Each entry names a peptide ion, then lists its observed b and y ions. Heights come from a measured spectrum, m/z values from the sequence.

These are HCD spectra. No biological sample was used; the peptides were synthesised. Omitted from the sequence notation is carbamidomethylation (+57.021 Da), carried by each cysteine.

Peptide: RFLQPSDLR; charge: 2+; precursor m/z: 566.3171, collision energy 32
175.1190 10 y_1
288.2030 100 y_2
545.3195 7 b_4
587.3148 3 y_5
844.4312 57 b_7
975.5258 4 y_8

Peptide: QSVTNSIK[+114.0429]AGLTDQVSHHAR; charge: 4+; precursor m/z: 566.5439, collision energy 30
175.1190 8 y_1
216.0979 9 b_2
246.1561 6 y_2
260.6406 2 y_4^2
304.1566 3 y_5^2
315.1663 5 b_3
353.6908 3 y_6^2
383.2150 13 y_3
416.2140 3 b_4
417.7201 9 y_7^2
475.2336 10 y_8^2
511.9342 31 y_13^3
520.2739 11 y_4
525.7574 33 y_9^2
549.6289 8 y_14^3
578.6396 6 y_15^3
607.3059 23 y_5
610.8102 85 y_11^2
616.6539 5 y_16^3
617.2889 8 b_6
646.3287 100 y_12^2
650.3364 15 y_17^3
683.3593 5 y_18^3
706.3743 10 y_6
712.3699 17 y_19^3
730.3730 6 b_7
767.3976 47 y_13^2
823.9397 6 y_14^2
834.4329 4 y_7
867.4557 8 y_15^2
949.4598 8 y_8
1050.5076 6 y_9

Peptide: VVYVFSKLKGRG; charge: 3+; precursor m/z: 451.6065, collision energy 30
199.1441 15 b_2
289.1619 6 y_3
329.7216 3 y_6^2
362.2074 3 b_3
373.2376 8 y_7^2
417.2568 8 y_4
446.7718 37 y_8^2
496.3060 26 y_9^2
530.3409 12 y_5
577.8376 100 y_10^2
627.3719 19 y_11^2
658.4359 5 y_6
745.4679 10 y_7
892.5363 16 y_8

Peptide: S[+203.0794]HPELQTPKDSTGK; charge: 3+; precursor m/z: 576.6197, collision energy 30
147.1128 5 y_1
204.1343 3 y_2
392.2140 7 y_4
507.2409 2 y_5
537.7931 5 y_10^2
602.3144 3 y_11^2
650.8408 100 y_12^2
719.3702 2 y_13^2
732.3887 19 y_7
833.4363 8 y_8
961.4949 5 y_9
1074.5790 6 y_10
1203.6216 2 y_11
1300.6743 60 y_12

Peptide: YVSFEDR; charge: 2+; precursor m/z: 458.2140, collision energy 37
175.1190 52 y_1
263.1390 8 b_2
290.1459 20 y_2
419.1885 9 y_3
566.2569 12 y_4
653.2889 100 y_5
752.3574 15 y_6

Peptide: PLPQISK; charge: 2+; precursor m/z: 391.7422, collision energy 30
147.1128 10 y_1
211.1441 20 b_2
234.1448 7 y_2
286.6738 12 y_5^2
347.2289 20 y_3
436.2554 2 b_4
475.2875 6 y_4
572.3402 100 y_5
685.4243 10 y_6